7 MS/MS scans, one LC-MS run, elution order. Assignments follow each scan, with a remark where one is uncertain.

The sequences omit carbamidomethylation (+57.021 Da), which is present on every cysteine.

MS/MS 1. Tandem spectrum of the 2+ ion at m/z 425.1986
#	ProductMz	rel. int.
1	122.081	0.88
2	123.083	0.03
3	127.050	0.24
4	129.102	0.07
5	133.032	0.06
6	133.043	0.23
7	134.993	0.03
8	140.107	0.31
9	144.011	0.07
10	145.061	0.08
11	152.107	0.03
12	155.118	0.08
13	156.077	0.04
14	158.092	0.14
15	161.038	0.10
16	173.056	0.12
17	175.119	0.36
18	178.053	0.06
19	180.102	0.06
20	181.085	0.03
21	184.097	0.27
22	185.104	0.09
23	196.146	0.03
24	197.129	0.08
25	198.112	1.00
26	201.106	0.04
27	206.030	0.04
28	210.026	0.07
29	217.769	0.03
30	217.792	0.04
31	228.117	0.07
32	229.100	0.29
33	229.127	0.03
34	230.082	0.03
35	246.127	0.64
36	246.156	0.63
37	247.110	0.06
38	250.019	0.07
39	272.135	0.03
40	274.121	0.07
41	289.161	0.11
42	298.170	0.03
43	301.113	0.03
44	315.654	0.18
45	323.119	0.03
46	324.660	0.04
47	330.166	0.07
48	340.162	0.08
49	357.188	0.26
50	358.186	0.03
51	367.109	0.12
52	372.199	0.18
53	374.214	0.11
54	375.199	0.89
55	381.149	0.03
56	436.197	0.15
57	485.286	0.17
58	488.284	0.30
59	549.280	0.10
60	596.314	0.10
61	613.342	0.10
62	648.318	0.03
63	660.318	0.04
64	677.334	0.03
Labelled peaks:
175.119: y(1) +R
289.161: y(2) +N
436.197: y(3) +M[Oxidation]
549.280: y(4) +L
677.334: y(5) +Q
173.056: b(2) +GD
301.113: b(3) +Q
158.092: y(1)-NH3
272.135: y(2)-NH3
372.199: y(3)-CH4SO
613.342: y(5)-CH4SO
660.318: y(5)-NH3
145.061: a(2)
What it could be:
1. GDQLM[Oxidation]NR, probability 90%
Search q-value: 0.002

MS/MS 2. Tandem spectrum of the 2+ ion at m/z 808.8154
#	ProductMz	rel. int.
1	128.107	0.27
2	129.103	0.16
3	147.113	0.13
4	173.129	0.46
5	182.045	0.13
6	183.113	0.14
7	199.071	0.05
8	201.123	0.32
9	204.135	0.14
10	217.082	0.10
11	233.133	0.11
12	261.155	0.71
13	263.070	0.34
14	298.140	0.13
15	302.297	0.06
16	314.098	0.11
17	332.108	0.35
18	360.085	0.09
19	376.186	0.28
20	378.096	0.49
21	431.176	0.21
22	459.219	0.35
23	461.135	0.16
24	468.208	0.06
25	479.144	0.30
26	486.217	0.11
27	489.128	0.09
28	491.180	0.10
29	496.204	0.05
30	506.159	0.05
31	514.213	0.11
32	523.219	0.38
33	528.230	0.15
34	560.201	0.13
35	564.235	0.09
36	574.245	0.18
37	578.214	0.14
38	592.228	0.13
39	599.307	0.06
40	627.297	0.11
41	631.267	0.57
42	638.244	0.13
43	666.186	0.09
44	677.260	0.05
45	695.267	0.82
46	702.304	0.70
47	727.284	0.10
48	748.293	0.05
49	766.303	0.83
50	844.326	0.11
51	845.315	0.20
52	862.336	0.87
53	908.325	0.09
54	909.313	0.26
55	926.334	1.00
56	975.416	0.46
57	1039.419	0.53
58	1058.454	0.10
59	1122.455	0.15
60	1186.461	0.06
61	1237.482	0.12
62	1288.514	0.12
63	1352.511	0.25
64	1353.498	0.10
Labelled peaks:
147.113: y(1) +K
204.135: y(2) +G
261.155: y(3) +G
376.186: y(4) +D
523.219: y(5) +M[Oxidation]
638.244: y(6) +D
695.267: y(7) +G
766.303: y(8) +A
926.334: y(9) +C
1039.419: y(10) +L
1186.461: y(11) +M[Oxidation]
201.123: b(2) +VT
431.176: b(4) +DD
578.214: b(5) +M[Oxidation]
129.103: y(1)-H2O
459.219: y(5)-CH4SO
574.245: y(6)-CH4SO
631.267: y(7)-CH4SO
677.260: y(7)-H2O
702.304: y(8)-CH4SO
748.293: y(8)-H2O
862.336: y(9)-CH4SO
908.325: y(9)-H2O
909.313: y(9)-NH3
975.416: y(10)-CH4SO
1122.455: y(11)-CH4SO
1237.482: y(12)-CH4SO
1352.511: y(13)-CH4SO
183.113: b(2)-H2O
298.140: b(3)-H2O
514.213: b(5)-CH4SO
560.201: b(5)-H2O
627.297: b(6)-CH4SO
173.129: a(2)
199.071: int(TD-H2O)
217.082: int(TD)
263.070: int(DM[Oxidation])
314.098: int(TDD-H2O)
332.108: int(TDD)
378.096: int(DDM[Oxidation])
479.144: int(TDDM[Oxidation])
491.180: int(DDM[Oxidation]L)
What it could be:
1. VTDDM[Oxidation]LCAGDM[Oxidation]DGGK, probability 99%
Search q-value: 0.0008

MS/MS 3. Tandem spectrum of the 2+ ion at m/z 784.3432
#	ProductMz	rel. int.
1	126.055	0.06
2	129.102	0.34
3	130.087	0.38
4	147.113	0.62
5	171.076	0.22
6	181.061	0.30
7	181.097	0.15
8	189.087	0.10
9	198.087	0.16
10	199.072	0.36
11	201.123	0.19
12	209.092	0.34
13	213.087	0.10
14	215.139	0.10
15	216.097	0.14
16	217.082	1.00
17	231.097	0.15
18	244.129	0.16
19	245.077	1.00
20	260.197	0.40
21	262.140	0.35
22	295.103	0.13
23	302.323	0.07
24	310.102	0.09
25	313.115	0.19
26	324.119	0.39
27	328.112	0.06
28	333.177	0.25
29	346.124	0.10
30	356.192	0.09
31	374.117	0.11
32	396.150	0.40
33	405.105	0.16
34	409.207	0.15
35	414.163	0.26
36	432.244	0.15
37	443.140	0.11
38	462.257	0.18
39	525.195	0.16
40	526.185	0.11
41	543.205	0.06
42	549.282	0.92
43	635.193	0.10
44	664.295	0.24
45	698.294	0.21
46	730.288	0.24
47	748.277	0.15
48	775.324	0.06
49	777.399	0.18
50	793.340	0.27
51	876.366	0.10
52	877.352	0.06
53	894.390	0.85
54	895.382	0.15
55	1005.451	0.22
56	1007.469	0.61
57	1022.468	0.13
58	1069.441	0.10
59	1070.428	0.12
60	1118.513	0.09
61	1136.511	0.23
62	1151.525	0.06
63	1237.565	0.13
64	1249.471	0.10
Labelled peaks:
147.113: y(1) +K
260.197: y(2) +I
664.295: y(5) +DCE
793.340: y(6) +E
894.390: y(7) +T
1007.469: y(8) +L
1136.511: y(9) +E
1237.565: y(10) +T
217.082: b(2) +ES
129.102: y(1)-H2O
130.087: y(1)-NH3
876.366: y(7)-H2O
877.352: y(7)-NH3
1118.513: y(9)-H2O
199.072: b(2)-H2O
313.115: b(3)-H2O
414.163: b(4)-H2O
543.205: b(5)-H2O
189.087: a(2)
328.112: int(TED-H2O)
346.124: int(TED)
405.105: int(EDC)
What it could be:
1. ESNTELTEDCEIK, probability 99%
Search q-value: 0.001

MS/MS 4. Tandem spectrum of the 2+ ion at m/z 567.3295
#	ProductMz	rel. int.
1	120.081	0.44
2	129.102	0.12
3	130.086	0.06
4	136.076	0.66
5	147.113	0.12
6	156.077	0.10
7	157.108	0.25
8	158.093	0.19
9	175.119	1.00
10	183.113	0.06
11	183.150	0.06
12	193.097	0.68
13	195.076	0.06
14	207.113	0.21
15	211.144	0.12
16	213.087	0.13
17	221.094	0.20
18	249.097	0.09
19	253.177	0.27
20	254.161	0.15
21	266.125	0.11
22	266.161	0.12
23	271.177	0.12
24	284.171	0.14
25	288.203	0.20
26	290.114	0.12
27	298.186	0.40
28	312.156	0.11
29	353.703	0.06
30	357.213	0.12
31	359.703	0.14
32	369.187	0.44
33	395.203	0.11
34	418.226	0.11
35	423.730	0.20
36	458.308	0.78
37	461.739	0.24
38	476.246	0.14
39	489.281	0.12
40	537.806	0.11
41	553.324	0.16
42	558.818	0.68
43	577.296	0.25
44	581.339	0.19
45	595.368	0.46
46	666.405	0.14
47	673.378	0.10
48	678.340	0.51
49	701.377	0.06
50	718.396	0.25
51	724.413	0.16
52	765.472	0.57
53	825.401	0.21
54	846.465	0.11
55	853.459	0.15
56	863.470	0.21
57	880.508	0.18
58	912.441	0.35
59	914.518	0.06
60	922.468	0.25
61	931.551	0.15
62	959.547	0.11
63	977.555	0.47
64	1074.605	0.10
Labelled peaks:
175.119: y(1) +R
288.203: y(2) +L
553.324: y(4) +HQ
666.405: y(5) +L
765.472: y(6) +V
880.508: y(7) +D
977.555: y(8) +P
489.281: y(8)²⁺
254.161: b(2) +RP
369.187: b(3) +D
581.339: b(5) +VL
718.396: b(6) +H
359.703: b(6)²⁺
846.465: b(7) +Q
423.730: b(7)²⁺
959.547: b(8) +L
157.108: y(1)-H2O
158.093: y(1)-NH3
271.177: y(2)-NH3
863.470: y(7)-NH3
701.377: b(6)-NH3
931.551: a(8)
558.818: precursor-NH3²⁺
312.156: int(PDV)
What it could be:
1. RPDVLHQLR, probability 99%
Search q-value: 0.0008

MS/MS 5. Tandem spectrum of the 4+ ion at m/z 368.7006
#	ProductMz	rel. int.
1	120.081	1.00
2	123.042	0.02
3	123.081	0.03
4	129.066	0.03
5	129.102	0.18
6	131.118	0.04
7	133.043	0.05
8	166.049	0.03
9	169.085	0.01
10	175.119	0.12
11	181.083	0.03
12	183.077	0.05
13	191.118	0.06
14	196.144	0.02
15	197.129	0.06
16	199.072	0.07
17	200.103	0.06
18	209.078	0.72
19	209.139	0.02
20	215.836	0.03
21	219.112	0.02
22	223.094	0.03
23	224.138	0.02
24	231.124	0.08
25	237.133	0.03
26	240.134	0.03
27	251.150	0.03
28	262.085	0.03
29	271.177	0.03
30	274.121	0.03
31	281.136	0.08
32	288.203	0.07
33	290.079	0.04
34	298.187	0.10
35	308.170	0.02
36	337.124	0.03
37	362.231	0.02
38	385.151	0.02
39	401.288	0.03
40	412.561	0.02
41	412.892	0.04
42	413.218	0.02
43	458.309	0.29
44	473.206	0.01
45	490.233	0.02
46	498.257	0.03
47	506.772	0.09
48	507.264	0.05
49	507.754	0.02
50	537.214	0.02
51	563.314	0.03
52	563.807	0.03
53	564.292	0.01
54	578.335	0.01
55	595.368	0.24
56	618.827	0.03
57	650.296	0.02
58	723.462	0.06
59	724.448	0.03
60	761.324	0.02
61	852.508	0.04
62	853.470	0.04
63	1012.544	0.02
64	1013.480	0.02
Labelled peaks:
175.119: y(1) +R
288.203: y(2) +L
401.288: y(3) +I
458.309: y(4) +G
595.368: y(5) +H
298.187: y(5)²⁺
723.462: y(6) +K
362.231: y(6)²⁺
852.508: y(7) +E
1012.544: y(8) +C
506.772: y(8)²⁺
563.314: y(9)²⁺ +L
219.112: b(2) +FA
271.177: y(2)-NH3
498.257: y(8)-NH3²⁺
618.827: y(10)-NH3²⁺
191.118: a(2)
200.103: int(AQ)
262.085: int(CE-CO)
274.121: int(LC)
290.079: int(CE)
308.170: int(HGI)
120.081: Imm-F
133.043: Imm-C(cam)
What it could be:
1. FAQLCEKHGILR, probability 99%
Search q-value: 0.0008

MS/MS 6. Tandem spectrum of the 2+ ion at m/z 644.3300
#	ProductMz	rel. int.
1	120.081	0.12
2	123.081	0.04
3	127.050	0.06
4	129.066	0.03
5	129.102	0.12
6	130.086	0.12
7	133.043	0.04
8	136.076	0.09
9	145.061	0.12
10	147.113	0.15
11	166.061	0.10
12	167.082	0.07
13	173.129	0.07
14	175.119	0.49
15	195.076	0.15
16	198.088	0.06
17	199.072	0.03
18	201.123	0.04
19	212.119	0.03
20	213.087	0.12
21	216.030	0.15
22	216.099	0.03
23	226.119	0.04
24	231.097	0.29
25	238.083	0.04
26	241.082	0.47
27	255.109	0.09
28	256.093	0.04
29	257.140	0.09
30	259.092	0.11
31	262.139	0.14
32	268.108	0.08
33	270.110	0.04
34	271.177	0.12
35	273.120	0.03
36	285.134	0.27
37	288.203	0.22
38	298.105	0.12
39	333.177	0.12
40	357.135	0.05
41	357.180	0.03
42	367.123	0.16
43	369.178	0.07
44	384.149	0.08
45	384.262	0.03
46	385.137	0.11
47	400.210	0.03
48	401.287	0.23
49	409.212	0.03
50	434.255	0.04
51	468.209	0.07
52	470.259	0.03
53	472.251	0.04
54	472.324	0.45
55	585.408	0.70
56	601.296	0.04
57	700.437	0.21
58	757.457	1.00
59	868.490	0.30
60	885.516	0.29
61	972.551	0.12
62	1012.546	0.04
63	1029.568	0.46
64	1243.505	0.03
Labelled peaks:
175.119: y(1) +R
288.203: y(2) +I
401.287: y(3) +L
472.324: y(4) +A
585.408: y(5) +I
700.437: y(6) +D
757.457: y(7) +G
885.516: y(8) +Q
972.551: y(9) +S
1029.568: y(10) +G
259.092: b(2) +EE
271.177: y(2)-NH3
384.262: y(3)-NH3
868.490: y(8)-NH3
434.255: y(8)-H2O²⁺
1012.546: y(10)-NH3
241.082: b(2)-H2O
298.105: b(3)-H2O
385.137: b(4)-H2O
231.097: a(2)
127.050: int(GS-H2O)
145.061: int(GS)
198.088: int(SQ-H2O)
216.099: int(SQ)
255.109: int(GSQ-H2O)
273.120: int(GSQ)
What it could be:
1. EEGSQGDIALIR, probability 99%
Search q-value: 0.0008

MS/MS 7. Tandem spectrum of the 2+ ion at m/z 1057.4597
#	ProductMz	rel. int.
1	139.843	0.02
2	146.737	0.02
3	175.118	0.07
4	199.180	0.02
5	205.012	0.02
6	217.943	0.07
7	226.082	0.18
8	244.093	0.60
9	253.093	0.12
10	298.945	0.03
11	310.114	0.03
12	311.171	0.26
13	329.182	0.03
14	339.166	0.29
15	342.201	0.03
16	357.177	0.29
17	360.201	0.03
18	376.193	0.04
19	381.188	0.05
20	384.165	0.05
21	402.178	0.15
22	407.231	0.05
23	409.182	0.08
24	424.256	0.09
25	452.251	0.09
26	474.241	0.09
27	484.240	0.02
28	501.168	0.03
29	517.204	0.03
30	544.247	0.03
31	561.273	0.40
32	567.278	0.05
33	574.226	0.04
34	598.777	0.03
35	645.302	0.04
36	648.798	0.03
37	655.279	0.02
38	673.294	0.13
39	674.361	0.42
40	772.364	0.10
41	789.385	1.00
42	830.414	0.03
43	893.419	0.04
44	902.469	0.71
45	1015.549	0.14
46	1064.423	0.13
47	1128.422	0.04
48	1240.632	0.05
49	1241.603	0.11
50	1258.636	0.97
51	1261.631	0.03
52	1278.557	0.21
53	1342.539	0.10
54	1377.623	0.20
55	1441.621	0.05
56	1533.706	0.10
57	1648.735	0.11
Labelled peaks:
175.118: y(1) +R
376.193: y(3) +SN
1128.422: y(9)
1342.539: y(11) +TI
1441.621: y(12) +V
402.178: b(3) +TYH
517.204: b(4) +D
574.226: b(5) +G
673.294: b(6) +V
772.364: b(7) +V
1064.423: y(9)-CH4SO
1278.557: y(11)-CH4SO
1377.623: y(12)-CH4SO
1533.706: y(14)-CH4SO
1648.735: y(15)-CH4SO
384.165: b(3)-H2O
655.279: b(6)-H2O
645.302: a(6)
What it could be:
1. TYHDGVVTINM[Oxidation]MCAESNR, probability 60%
2. TYHDGVVTINMM[Oxidation]CAESNR, probability 25%
Too few site-determining ions to place the modification firmly.

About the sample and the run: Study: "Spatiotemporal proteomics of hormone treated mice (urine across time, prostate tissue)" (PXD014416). Sample species: Mus musculus. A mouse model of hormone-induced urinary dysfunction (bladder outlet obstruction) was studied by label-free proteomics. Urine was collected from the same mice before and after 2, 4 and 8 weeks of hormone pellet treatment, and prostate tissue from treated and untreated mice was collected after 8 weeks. The proteins were cleaved with trypsin. Run on Q Exactive, fragmented with HCD.